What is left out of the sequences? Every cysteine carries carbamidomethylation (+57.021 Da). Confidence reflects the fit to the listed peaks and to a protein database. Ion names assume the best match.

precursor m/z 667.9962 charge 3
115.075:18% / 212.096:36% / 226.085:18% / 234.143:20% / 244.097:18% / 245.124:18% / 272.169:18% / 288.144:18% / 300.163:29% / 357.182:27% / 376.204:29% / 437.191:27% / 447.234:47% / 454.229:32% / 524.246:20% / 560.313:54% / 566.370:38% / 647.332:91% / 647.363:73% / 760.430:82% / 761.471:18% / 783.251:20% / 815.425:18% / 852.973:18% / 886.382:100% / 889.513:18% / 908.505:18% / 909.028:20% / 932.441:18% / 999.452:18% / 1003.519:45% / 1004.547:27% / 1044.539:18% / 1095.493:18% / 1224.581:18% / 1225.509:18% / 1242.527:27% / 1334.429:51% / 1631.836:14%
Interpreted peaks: 245.124 (y2-NH3+), 447.234 (y4+), 454.229 (internal PNEI), 560.313 (y5+), 760.430 (y7+), 886.382 (b7+), 999.452 (b8+), 1003.519 (y9+), 1095.493 (b9-H2O+), 1225.509 (b10-NH3+), 1242.527 (b10+)
Plausible peptides: {"IWMDPNEINEISLANSR": 0.90}
PTMs: none
Molecular formula: C86H136N24O29S
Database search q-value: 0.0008
Observed mass: 2000.967 Da

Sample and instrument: Protein cleavage by trypsin.